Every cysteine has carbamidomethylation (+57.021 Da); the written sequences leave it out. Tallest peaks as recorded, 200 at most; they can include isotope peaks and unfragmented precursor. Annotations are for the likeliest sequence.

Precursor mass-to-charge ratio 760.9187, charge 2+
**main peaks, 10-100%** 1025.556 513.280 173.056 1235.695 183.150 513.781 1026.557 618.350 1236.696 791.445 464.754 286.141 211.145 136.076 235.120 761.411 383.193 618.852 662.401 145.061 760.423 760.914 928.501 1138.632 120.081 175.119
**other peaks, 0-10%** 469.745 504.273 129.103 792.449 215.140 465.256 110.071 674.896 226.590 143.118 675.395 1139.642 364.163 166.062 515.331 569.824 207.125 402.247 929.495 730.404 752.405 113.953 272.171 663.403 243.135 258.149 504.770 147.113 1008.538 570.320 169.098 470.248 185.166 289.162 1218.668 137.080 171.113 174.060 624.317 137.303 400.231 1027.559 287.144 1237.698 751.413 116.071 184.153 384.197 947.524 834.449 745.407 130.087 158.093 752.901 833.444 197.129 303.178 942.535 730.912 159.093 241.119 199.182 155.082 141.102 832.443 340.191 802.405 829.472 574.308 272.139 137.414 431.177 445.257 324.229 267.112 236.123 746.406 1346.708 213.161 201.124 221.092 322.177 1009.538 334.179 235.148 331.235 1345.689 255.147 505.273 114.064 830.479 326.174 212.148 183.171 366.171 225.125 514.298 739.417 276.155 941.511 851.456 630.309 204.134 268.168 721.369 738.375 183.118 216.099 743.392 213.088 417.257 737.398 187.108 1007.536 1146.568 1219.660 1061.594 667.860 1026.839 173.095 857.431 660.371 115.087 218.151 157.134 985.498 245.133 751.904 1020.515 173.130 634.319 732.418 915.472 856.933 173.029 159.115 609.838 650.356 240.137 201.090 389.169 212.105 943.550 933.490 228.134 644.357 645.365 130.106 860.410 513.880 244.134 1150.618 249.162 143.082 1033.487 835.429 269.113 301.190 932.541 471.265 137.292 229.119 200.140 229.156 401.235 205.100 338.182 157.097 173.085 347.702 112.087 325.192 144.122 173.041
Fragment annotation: 175.119 y1, 289.162 y2, 402.247 y3, 515.331 y4, 662.401 y5, 791.445 y6, 928.501 y7, 464.754 y7++, 1025.556 y8, 513.280 y8++, 1138.632 y9, 569.824 y9++, 1235.695 y10, 618.350 y10++, 674.896 y11++, 173.056 b1, 286.141 b2, 383.193 b3, 1346.708 b11, 158.093 y1-NH3, 272.139 y2-NH3, 1007.536 y8-H2O, 1008.538 y8-NH3, 504.273 y8-H2O++, 1218.668 y10-NH3, 609.838 y10-NH3++, 145.061 a1, 258.149 a2, 751.904 parent-H2O++, 752.405 parent-NH3++, 760.914 parent++, 183.150 internal-IP-CO, 200.140 internal-LN-CO, 207.125 internal-PH-CO, 211.145 internal-IP, 228.134 internal-LN, 235.120 internal-PH, 267.112 internal-HE, 324.229 internal-IPL, 364.163 internal-PHE, 445.257 internal-PLPH, 624.317 internal-PHEFI, 721.369 internal-PLPHEF, 737.398 internal-PHEFIL, 110.071 H immonium, 112.087 R-NH3 immonium, 120.081 F immonium, 184.153 internal-IP-CO iso1, 212.148 internal-IP iso1, 236.123 internal-PH iso1, 287.144 b2 iso1, 384.197 b3 iso1, 465.256 y7++ iso1, 504.770 y8-H2O++ iso1, 505.273 y8-H2O++ iso2, 513.781 y8++ iso1, 570.320 y9++ iso1, 618.852 y10++ iso1, 663.403 y5 iso1, 675.395 y11++ iso1, 752.901 parent-NH3++ iso1, 761.411 parent++ iso1, 792.449 y6 iso1, 1009.538 y8-NH3 iso1, 1026.557 y8 iso1, 1027.559 y8 iso2, 1139.642 y9 iso1, 1236.696 y10 iso1, 1237.698 y10 iso2
Assignment: [Carbamyl]-EIPLPHEFILNR
Match probability: 0.90
Formula: C70H109N19O19
Error: +5.3 ppm
Matched intensity: 77%
Cleavages seen: 11 of 11
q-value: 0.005
Neutral mass: 1519.823 Da

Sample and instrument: The biological source of the sample is Arabidopsis thaliana. Sample conditions: strain: Col-0; genotype: wild type; treatment: 15N metabolic labelling. Cleaved with trypsin. Acquisition details: instrument Orbitrap Exploris 240, fragmentation HCD.